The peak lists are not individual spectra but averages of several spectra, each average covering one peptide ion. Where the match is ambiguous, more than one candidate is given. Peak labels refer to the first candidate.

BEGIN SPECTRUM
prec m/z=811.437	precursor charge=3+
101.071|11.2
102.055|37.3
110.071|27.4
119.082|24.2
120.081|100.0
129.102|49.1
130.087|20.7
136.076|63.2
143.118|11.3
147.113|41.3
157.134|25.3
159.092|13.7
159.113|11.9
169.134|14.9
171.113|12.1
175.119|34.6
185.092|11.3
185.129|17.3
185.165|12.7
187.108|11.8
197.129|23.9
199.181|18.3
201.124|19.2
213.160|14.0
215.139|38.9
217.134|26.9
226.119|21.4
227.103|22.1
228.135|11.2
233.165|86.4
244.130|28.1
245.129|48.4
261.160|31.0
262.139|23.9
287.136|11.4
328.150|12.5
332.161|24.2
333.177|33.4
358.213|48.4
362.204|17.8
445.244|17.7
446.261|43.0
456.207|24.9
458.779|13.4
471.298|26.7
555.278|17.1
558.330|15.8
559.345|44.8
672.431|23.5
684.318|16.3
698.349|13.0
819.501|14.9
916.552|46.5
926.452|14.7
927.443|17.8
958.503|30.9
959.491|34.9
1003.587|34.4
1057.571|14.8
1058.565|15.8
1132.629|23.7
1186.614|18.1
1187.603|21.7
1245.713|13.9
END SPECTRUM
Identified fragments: 102.055 is Imm-E | 120.081 is Imm-F | 129.102 is y1-H2O | 130.087 is y1-NH3 | 143.118 is AV-CO internal | 147.113 is y1 | 157.134 is LA-CO internal | 171.113 is AV internal | 185.092 is SP internal | 185.129 is LA internal | 217.134 is PF-CO internal | 227.103 is PE internal | 228.135 is GAV internal | 233.165 is a2 | 244.130 is y2-H2O | 245.129 is PF internal | 261.160 is b2 | 262.139 is y2 | 328.150 is PET internal | 332.161 is SPF internal | 333.177 is y3 | 358.213 is PFI internal | 445.244 is SPFI internal | 446.261 is y4 | 456.207 is PETGA internal | 458.779 is y8 2+ | 471.298 is PFIL internal | 555.278 is PETGAV internal | 559.345 is y5 | 672.431 is y6 | 819.501 is y7 | 916.552 is y8 | 959.491 is b9 | 1003.587 is y9 | 1058.565 is b10 | 1132.629 is y10 | 1187.603 is b11 | 1245.713 is y11
Best match: FIN(+0.98)KPETGAVELESPFILLADK
Match confidence: 99%
Chemical formula: C113H178N24O35 | Share of listed intensity explained: 68% | Bond coverage: 14 of 21 | Protein: Chaperonin GroEL (groEL, P0A6F5) | Protein positions: 204-225

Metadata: Material from Escherichia coli was analysed. Peptides were fragmented with HCD.